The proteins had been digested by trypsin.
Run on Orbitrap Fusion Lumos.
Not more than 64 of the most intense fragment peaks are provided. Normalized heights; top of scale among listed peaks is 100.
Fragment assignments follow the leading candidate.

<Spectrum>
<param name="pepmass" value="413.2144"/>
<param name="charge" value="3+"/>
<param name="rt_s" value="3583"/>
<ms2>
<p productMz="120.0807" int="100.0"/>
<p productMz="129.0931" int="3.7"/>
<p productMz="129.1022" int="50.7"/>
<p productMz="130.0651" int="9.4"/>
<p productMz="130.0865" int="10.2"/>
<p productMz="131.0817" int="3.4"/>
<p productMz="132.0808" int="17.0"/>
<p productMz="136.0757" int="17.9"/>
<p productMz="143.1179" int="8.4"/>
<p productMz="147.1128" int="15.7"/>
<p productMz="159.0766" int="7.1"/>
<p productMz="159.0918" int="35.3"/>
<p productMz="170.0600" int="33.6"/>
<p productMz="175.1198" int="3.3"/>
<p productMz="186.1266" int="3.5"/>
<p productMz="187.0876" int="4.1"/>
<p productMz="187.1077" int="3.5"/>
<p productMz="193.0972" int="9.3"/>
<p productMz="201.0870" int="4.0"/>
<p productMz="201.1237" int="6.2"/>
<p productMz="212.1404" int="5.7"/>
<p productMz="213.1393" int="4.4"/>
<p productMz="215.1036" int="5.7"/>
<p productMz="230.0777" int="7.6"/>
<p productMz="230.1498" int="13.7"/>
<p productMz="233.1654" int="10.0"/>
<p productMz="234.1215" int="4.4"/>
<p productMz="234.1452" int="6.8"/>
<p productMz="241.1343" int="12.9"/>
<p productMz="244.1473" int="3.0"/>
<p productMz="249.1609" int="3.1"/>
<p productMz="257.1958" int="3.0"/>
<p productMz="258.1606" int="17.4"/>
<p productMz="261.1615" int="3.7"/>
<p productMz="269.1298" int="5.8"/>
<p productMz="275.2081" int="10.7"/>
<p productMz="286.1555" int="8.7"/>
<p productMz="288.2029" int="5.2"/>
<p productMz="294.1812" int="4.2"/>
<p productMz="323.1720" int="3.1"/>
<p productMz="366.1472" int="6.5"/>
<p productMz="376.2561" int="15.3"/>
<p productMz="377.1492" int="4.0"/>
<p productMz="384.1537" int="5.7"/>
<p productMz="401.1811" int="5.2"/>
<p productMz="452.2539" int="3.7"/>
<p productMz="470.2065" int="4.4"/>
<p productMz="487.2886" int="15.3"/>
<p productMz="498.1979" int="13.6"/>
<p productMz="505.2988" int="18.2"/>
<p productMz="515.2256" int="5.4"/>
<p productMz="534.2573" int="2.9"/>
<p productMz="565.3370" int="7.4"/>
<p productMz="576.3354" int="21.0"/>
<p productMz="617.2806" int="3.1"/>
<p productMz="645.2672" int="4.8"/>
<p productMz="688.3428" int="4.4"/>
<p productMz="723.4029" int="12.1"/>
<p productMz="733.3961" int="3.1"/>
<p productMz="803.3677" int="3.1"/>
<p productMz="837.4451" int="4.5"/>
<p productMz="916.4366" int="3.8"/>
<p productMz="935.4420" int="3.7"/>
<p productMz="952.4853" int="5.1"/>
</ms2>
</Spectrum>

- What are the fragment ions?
  147.1128: y1, 275.2081: y2, 376.2561: y3, 505.2988: y4, 576.3354: y5, 723.4029: y6, 837.4451: y7, 286.1555: b2, 401.1811: b3, 515.2256: b4, 129.1022: y1-H2O, 130.0865: y1-NH3, 257.1958: y2-H2O, 487.2886: y4-H2O, 244.1473: y4-H2O++, 935.4420: y8-NH3, 498.1979: b4-NH3, 645.2672: b5-NH3, 258.1606: a2, 187.1077: int VD-CO, 201.0870: int AE, 212.1404: int TK-H2O, 215.1036: int VD, 230.0777: int DN, 230.1498: int TK, 377.1492: int DNF, 120.0807: F immonium, 159.0918: W immonium

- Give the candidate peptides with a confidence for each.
  WVDNFAETKK [99%]

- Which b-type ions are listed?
  b2, b3 and b4.

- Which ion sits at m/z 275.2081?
  At m/z 275.2081 the ion is y2, which denotes the last 2 residues (KK), charge 1+.